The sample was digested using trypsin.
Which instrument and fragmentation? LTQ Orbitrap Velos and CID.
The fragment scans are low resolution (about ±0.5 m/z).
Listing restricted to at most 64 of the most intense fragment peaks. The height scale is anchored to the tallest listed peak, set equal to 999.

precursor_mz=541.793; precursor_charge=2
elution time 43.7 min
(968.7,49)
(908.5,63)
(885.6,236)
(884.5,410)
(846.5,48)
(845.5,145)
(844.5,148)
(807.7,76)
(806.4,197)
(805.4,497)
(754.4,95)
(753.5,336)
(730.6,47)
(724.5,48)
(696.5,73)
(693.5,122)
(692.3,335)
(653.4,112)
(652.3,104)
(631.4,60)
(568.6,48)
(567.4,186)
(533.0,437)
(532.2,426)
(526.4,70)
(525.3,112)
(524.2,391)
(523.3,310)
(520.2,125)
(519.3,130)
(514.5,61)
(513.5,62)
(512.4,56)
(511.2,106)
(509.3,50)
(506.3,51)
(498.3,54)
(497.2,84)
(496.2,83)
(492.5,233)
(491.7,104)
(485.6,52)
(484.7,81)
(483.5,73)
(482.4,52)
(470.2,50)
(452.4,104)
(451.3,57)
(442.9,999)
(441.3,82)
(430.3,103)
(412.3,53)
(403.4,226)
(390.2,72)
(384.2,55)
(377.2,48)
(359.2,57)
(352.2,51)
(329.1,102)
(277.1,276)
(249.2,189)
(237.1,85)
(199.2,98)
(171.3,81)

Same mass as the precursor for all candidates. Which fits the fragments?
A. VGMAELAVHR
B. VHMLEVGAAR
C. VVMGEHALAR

Option C, VVMGEHALAR. The b and y ion matches total 5 for A, 5 for B and 13 for C.

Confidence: 0.99
Labelled peaks: 430.3 y4 | 567.4 y5 | 753.5 y7 | 377.2 y7 2+ | 884.5 y8 | 442.9 y8 2+ | 492.5 y9 2+ | 199.2 b2 | 653.4 b6 | 724.5 b7 | 908.5 b9 | 412.3 y4-H2O | 171.3 a2 | 533.0 prec-H2O 2+ | 754.4 y7 isotope | 885.6 y8 isotope